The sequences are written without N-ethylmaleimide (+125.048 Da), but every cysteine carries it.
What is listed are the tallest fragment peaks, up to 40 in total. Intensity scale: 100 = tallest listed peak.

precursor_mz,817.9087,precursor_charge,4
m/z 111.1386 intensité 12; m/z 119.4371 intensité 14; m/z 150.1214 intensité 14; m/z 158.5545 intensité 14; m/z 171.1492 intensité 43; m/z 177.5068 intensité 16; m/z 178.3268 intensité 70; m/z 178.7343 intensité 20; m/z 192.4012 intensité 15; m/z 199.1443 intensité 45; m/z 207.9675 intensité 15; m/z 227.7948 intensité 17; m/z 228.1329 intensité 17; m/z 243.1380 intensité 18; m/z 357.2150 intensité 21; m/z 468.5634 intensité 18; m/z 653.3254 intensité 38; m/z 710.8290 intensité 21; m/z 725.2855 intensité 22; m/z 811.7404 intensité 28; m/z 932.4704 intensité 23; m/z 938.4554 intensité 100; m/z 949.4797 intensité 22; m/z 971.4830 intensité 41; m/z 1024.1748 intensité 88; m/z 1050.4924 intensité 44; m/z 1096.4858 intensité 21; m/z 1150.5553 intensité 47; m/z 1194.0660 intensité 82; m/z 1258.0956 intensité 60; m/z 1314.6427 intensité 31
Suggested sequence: VVSAVGGAIQSTVSDLRPEHLGTCDVFEEK
How sure: strong
Not ruled out: none
Precursor error: -0.8 ppm
Share of listed intensity explained: 60%
Residues whose order the peaks leave open: S3-A4, G6-A8, T12-V13, S14-K30
Fragment matches:
m/z 111.1386 intensité 12 "?"; m/z 119.4371 intensité 14 "?"; m/z 150.1214 intensité 14 "?"; m/z 158.5545 intensité 14 "?"; m/z 171.1492 intensité 43 "a2"; m/z 177.5068 intensité 16 "?"; m/z 178.3268 intensité 70 "?"; m/z 178.7343 intensité 20 "?"; m/z 192.4012 intensité 15 "?"; m/z 199.1443 intensité 45 "b2"; m/z 207.9675 intensité 15 "?"; m/z 227.7948 intensité 17 "?"; m/z 228.1329 intensité 17 "internal AVG"; m/z 243.1380 intensité 18 "?"; m/z 357.2150 intensité 21 "b4"; m/z 468.5634 intensité 18 "?"; m/z 653.3254 intensité 38 "?"; m/z 710.8290 intensité 21 "?"; m/z 725.2855 intensité 22 "?"; m/z 811.7404 intensité 28 "?"; m/z 932.4704 intensité 23 "?"; m/z 938.4554 intensité 100 "y25^3"; m/z 949.4797 intensité 22 "?"; m/z 971.4830 intensité 41 "y26^3"; m/z 1024.1748 intensité 88 "y28^3"; m/z 1050.4924 intensité 44 "y17^2"; m/z 1096.4858 intensité 21 "?"; m/z 1150.5553 intensité 47 "y19^2"; m/z 1194.0660 intensité 82 "y20^2"; m/z 1258.0956 intensité 60 "y21^2"; m/z 1314.6427 intensité 31 "y22^2"

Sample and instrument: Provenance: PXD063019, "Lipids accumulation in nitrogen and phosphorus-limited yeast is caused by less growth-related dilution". The study's record names Yarrowia lipolytica and Rhodotorula toruloides. Experimental condition: strain: IFO0880; material: cells; method: label-free data-dependent acquisition, Orbitrap Fusion Lumos. Digest: trypsin. Fragmentation by HCD.